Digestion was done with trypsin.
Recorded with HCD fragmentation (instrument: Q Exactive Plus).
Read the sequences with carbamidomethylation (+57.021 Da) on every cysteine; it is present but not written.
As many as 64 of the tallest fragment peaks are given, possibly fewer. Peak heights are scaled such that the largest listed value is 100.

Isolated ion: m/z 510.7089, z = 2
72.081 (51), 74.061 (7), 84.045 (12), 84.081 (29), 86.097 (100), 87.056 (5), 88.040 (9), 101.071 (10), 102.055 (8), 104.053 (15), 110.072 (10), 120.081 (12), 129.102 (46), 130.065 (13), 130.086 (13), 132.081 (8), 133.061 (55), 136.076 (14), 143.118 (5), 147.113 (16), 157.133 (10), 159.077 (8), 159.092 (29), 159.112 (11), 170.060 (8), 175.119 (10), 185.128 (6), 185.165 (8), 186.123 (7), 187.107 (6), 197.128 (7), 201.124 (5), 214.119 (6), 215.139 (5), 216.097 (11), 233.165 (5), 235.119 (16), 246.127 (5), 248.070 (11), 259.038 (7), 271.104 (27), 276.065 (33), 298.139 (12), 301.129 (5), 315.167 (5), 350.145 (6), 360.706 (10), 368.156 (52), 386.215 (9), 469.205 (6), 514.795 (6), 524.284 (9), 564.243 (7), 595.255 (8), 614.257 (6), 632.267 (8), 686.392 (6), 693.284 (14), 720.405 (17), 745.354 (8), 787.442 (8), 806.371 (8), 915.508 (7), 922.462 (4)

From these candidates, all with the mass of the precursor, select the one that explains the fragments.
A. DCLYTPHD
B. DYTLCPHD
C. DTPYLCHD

The answer is A. Matched b and y fragment ions: 6 for A, 2 for B and 1 for C.

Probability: 99%
Fragment ions: immonium T 74.061, immonium L/I 86.097, a1 88.040, immonium H 110.072, immonium Y 136.076, a2 248.070, y2 271.104, b2 276.065, y3-H2O 350.145, y3 368.156, y4 469.205, y5-H2O 614.257, y5 632.267, y6 745.354